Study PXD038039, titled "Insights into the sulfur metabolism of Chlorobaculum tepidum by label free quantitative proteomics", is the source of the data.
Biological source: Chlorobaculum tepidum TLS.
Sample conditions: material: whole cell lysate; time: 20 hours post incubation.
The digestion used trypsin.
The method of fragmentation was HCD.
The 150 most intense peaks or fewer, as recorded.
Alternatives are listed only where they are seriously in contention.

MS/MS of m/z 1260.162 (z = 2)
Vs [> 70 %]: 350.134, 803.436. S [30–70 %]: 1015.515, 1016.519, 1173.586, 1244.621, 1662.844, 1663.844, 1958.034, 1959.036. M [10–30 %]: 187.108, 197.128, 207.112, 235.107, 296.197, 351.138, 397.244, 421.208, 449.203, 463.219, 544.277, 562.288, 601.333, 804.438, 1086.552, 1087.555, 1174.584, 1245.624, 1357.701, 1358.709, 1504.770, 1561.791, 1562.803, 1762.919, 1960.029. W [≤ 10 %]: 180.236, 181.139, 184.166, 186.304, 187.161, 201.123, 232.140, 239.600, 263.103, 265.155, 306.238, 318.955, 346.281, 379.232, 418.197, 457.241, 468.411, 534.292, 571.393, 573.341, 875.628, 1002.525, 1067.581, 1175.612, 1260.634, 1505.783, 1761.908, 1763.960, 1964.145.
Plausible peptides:
  SFDVLPVVTGFIASAPDGSVTNLGR	99%
Modified residues: none
Intensity explained: 87%
Backbone bonds with an ion: 15 of 24
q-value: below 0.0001
Protein match: Aspartokinase/homoserine dehydrogenase (CT2030, Q8KAX1)
Measured neutral mass: 2518.309 Da
Fragment assignments: 187.108 internal-SV | 197.128 internal-PV | 201.123 internal-VT | 207.112 a2 | 232.140 y2 | 235.107 b2 | 263.103 internal-FD | 296.197 internal-PVV | 350.134 b3 | 351.138 b3 isotope | 397.244 internal-PVVT | 421.208 a4 | 449.203 b4 | 534.292 a5 | 544.277 b5-H2O | 562.288 b5 | 601.333 internal-PVVTGF | 803.436 y8 | 804.438 y8 isotope | 1015.515 y10 | 1016.519 y10 isotope | 1086.552 y11 | 1087.555 y11 isotope | 1173.586 y12 | 1174.584 y12 isotope | 1244.621 y13 | 1245.624 y13 isotope | 1357.701 y14 | 1358.709 y14 isotope | 1504.770 y15 | 1505.783 y15 isotope | 1561.791 y16 | 1562.803 y16 isotope | 1662.844 y17 | 1663.844 y17 isotope | 1761.908 y18 | 1762.919 y18 isotope | 1958.034 y20 | 1959.036 y20 isotope | 1960.029 y20 2nd isotope